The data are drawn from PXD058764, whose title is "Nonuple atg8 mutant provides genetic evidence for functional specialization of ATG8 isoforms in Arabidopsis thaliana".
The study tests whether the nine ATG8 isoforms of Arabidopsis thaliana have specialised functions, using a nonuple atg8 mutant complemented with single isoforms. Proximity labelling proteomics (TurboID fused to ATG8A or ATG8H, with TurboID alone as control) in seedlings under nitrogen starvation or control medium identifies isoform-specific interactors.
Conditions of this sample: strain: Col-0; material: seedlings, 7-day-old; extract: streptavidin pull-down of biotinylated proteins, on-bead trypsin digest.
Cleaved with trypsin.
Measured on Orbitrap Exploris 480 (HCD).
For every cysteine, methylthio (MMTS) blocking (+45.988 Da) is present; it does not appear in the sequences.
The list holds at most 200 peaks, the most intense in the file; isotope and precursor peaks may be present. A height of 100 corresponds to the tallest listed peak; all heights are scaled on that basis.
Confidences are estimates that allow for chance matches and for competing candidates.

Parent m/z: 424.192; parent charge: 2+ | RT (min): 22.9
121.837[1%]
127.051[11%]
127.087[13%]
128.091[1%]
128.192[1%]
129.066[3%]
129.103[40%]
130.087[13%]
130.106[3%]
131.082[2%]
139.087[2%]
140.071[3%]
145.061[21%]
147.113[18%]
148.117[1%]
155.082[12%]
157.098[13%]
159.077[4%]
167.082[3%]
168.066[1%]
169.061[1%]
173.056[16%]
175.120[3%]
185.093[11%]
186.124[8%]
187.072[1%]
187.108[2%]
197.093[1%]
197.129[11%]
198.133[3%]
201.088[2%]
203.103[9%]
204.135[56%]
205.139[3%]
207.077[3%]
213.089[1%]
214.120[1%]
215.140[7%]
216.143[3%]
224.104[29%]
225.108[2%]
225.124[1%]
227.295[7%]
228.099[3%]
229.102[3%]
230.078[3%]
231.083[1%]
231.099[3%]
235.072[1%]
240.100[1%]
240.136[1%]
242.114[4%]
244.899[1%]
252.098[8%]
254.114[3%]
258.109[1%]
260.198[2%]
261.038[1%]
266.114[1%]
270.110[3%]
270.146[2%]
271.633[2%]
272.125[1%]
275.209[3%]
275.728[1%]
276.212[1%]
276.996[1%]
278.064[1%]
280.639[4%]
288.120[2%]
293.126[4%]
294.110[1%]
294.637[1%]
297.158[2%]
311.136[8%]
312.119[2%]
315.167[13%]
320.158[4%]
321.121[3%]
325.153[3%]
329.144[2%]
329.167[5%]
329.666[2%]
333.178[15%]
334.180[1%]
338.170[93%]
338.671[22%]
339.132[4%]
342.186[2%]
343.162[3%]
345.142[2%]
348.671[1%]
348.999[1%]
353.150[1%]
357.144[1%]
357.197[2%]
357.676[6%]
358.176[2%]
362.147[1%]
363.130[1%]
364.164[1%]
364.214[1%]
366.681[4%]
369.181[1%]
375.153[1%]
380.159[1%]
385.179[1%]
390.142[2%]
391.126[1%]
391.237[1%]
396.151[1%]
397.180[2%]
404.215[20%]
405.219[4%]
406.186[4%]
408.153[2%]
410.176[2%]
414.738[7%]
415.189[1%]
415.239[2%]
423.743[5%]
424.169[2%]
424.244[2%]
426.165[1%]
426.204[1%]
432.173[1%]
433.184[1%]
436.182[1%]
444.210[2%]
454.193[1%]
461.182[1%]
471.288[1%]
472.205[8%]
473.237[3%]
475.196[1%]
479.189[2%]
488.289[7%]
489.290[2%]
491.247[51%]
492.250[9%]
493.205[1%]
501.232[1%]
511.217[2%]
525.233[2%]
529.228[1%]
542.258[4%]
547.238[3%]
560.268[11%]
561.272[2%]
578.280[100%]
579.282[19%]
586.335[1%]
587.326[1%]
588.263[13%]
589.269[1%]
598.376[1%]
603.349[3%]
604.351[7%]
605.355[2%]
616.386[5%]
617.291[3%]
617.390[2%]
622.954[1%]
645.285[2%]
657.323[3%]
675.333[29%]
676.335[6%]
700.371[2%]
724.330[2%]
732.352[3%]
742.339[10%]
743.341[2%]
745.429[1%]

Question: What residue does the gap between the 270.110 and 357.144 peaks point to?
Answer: They sit 87.034 apart, and that matches serine (S) (residue mass 87.032).

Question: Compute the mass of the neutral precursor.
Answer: 846.369 Da [(m/z − 1.00728) × 2].

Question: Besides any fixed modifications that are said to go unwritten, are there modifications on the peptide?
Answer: None.

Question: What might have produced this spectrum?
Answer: DGPSSAEGK
Confidence in the match: 99%

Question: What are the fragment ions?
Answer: y6 at 578.280, y7++ at 338.170, y2 at 204.135, y5 at 491.247, y1-H2O at 129.103, y7 at 675.333, y7++ 13C at 338.671, a2 at 145.061, y4 at 404.215, y6 13C at 579.282, y1 at 147.113, b2 at 173.056, y3 at 333.178, y1-NH3 at 130.087, y3-H2O at 315.167, internal-PS-CO at 157.098, internal-GP-CO at 127.087, internal-GP at 155.082, internal-PS at 185.093, y6-H2O at 560.268, y5 13C at 492.250, y2-H2O at 186.124, internal-PSSAE at 472.205, b3-H2O at 252.098, y8-H2O++ at 357.676, y7 13C at 676.335, y7-H2O++ at 329.167, y6-H2O++ at 280.639, b4-H2O at 339.132, a3 at 242.114, internal-SA at 159.077, y8++ at 366.681, y4 13C at 405.219, internal-PS-H2O at 167.082, y2 13C at 205.139, y7-H2O at 657.323, y5-H2O at 473.237, y1-H2O 13C at 130.106, y8 at 732.352, internal-PSS-H2O at 254.114, internal-PSSA at 343.162, b3 at 270.110, y6-H2O 13C at 561.272, internal-SA-CO at 131.082, y2-NH3 at 187.108, internal-AE at 201.088, a4 at 329.144, internal-SAEG at 345.142, y8-H2O++ 13C at 358.176, internal-SAE at 288.120, y7-H2O++ 13C at 329.666, b4 at 357.144, internal-AEG at 258.109, y3 13C at 334.180, internal-PSS at 272.125, internal-PSSAEG at 529.228, y1 13C at 148.117, b5-H2O at 426.165, internal-SSAE at 375.153, internal-AEG-H2O at 240.100, parent-H2O++ at 415.189, internal-EG at 187.072, internal-GP-CO 13C at 128.091, internal-EG-H2O at 169.061

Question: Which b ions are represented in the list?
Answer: b2, b3 and b4.